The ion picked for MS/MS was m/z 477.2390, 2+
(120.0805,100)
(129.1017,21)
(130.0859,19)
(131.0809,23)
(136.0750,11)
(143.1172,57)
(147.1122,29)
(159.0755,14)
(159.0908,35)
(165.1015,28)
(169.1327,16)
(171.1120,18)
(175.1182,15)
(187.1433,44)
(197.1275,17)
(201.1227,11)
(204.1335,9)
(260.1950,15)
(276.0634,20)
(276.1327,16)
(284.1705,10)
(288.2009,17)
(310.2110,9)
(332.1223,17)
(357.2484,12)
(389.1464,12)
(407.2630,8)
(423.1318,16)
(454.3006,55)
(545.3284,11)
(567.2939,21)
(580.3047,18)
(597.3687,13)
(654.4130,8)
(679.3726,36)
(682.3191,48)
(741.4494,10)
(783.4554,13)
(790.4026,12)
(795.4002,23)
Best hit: GTIDC(+57.02)FLK [high, 99%]
PTMs: carbamidomethylation on C5
Formula: C42H68N10O13S
Explained intensity: 39%
Bonds covered: 6 of 7
Protein match: ADP/ATP translocase 4 (Slc25a31, Q3V132)
Location: 264-271
Measured neutral mass: 952.463 Da
Fragment matches: immonium F 120.0805 | y1-H2O 129.1017 | y1-NH3 130.0859 | a2 131.0809 | y1 147.1122 | b2 159.0755 | y2 260.1950 | int. IDC(+57.02) 389.1464 | y3 407.2630 | int. DC(+57.02)F 423.1318 | y4 567.2939 | y5 682.3191 | y6 795.4002

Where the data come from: Sample source (organism): Mus musculus. The sample: material: male germ cells; fraction: fraction 3. Proteolysis: trypsin. The instrument in this experiment was Q Exactive HF; ions were fragmented by HCD.